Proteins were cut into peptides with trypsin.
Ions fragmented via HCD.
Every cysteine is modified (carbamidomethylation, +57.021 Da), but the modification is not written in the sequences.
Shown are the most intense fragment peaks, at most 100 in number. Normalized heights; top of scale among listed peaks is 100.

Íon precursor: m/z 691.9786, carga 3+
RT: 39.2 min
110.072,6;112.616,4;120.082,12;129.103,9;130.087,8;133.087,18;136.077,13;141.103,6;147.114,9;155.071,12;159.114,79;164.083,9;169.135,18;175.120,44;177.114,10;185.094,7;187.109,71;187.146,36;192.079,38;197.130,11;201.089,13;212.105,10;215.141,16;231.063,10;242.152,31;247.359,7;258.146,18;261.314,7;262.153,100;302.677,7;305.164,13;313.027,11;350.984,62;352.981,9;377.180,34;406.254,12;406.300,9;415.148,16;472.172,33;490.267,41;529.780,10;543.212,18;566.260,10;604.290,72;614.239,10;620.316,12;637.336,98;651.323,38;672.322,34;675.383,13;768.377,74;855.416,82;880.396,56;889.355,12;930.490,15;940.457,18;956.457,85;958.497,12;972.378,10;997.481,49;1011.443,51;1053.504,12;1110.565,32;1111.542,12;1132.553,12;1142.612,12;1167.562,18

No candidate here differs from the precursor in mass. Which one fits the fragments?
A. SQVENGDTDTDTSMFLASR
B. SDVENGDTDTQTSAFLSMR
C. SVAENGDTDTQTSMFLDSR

Answer: C
Per candidate, the matched b and y ions number 2 for A, 1 for B and 11 for C.

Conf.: confident
Fragment ions:
y(2)	262.153
y(5)	637.336
y(8)	956.457
y(7)	855.416
a(2)	159.114
y(6)	768.377
b(2)	187.109
y(1)	175.120
y(4)	490.267
y(3)	377.180
b(3)	258.146
y(10)-H2O	1167.562
int AE	201.089
y(5)-NH3	620.316
imm. F	120.082
b(9)	889.355